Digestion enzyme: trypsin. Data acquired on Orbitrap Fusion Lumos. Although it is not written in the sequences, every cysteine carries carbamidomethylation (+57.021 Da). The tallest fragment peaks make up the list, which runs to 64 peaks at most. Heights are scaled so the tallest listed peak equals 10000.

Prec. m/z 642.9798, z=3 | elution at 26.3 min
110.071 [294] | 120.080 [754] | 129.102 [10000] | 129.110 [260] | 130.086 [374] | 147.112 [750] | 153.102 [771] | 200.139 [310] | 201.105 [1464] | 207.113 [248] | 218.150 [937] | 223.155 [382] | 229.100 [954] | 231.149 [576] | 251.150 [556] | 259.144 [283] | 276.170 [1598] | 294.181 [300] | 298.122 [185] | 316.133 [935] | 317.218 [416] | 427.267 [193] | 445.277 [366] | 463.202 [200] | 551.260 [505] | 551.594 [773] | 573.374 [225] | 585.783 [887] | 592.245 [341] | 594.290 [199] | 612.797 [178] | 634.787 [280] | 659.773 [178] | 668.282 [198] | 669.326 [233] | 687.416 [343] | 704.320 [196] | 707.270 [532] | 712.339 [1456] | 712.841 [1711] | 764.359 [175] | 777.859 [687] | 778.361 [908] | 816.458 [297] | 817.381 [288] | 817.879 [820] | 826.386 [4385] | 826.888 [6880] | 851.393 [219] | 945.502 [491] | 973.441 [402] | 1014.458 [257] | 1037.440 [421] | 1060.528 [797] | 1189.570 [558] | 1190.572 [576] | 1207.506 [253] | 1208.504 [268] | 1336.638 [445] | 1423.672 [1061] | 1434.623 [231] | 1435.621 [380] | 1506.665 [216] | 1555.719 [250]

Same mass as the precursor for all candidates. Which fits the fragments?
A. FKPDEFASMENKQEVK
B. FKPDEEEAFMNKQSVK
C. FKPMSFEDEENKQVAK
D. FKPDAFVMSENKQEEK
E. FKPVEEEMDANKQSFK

C, peptide FKPMSFEDEENKQVAK.

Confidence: secure, 99%
Annotated peaks: 147.112 -> y1 | 218.150 -> y2 | 317.218 -> y3 | 445.277 -> y4 | 573.374 -> y5 | 687.416 -> y6 | 816.458 -> y7 | 945.502 -> y8 | 1060.528 -> y9 | 1189.570 -> y10 | 1336.638 -> y11 | 1423.672 -> y12 | 712.339 -> y12++ | 777.859 -> y13++ | 826.386 -> y14++ | 551.260 -> y14+++ | 276.170 -> b2 | 129.102 -> y1-H2O | 130.086 -> y1-NH3 | 200.139 -> y2-H2O | 427.267 -> y4-H2O | 817.381 -> y14-H2O++ | 817.879 -> y14-NH3++ | 259.144 -> b2-NH3 | 298.122 -> internal-PMS-H2O | 316.133 -> internal-PMS | 463.202 -> internal-PMSF | 592.245 -> internal-PMSFE | 707.270 -> internal-PMSFED | 120.080 -> immonium F | 551.594 -> y14+++ M+1 | 712.841 -> y12++ M+1 | 778.361 -> y13++ M+1 | 826.888 -> y14++ M+1 | 1190.572 -> y10 M+1